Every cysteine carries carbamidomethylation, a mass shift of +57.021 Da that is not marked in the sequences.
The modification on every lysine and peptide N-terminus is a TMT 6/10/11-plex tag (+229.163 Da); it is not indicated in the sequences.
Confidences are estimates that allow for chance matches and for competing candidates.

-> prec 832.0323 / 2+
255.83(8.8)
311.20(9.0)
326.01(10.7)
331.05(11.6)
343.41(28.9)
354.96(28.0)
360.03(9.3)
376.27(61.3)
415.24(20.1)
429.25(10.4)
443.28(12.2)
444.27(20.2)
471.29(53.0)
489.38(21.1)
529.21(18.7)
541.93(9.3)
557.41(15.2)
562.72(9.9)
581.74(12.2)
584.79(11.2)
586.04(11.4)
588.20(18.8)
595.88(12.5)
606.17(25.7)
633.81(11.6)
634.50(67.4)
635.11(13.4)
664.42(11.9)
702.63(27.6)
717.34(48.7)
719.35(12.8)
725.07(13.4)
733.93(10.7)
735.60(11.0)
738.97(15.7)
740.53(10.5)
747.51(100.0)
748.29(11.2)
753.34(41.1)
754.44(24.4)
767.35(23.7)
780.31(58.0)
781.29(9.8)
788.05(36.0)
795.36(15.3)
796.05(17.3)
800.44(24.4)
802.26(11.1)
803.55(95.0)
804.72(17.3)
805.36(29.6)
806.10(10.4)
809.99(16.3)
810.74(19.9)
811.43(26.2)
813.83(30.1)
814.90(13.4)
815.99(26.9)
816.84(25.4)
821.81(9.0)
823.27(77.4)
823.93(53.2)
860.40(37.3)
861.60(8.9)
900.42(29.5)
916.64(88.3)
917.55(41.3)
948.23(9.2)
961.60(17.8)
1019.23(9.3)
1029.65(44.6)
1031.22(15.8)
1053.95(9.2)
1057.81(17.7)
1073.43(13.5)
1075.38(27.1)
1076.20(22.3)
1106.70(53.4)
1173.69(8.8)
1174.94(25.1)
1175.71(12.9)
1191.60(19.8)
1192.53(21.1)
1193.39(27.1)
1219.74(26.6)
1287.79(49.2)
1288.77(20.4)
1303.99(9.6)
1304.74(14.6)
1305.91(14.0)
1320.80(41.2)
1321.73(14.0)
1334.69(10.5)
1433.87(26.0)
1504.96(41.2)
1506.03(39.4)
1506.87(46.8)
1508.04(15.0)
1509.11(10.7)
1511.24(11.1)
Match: LQYIITNVLK
Confidence: 99%
PTMs: only the fixed ones
Matched intensity: 35%
Bond coverage: 8 of 9
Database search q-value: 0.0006
Organism: Homo sapiens
Order not shown by the fragments: N7-V8
Fragment assignments: y1 at 376.27; a2 at 443.28; b2 at 471.29; y2 at 489.38; b3 at 634.50; b4 at 747.51; y5 at 803.55; y5 isotope at 804.72; parent-18^2+ at 823.27; b5 at 860.40; b5 isotope at 861.60; y6 at 916.64; y6 isotope at 917.55; b6 at 961.60; y7 at 1029.65; b9 at 1287.79; b9 isotope at 1288.77; y9 at 1320.80; y9 isotope at 1321.73

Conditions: The sample was prepared from Homo sapiens. Exploratory study of the host proteome in bronchoalveolar lavage fluid supernatant from tuberculosis patients, comparing active pretreatment TB cases with clinically cured patients at the end of standard 6-month therapy (one of whom later relapsed). All ten patient samples were multiplexed in a single TMT 10-plex set and fractionated into 10 fractions before LC-MS. Conditions of this sample: material: bronchoalveolar lavage fluid supernatant; mixed groups: active TB pretreatment and end of treatment in one TMT set; extract: albumin and IgG depleted, C18 StageTip fractionated peptides; fraction: fraction 10. The protease here was trypsin. MS instrument: Orbitrap Fusion Lumos | fragmentation: CID. Fragment tolerance: 0.5 m/z.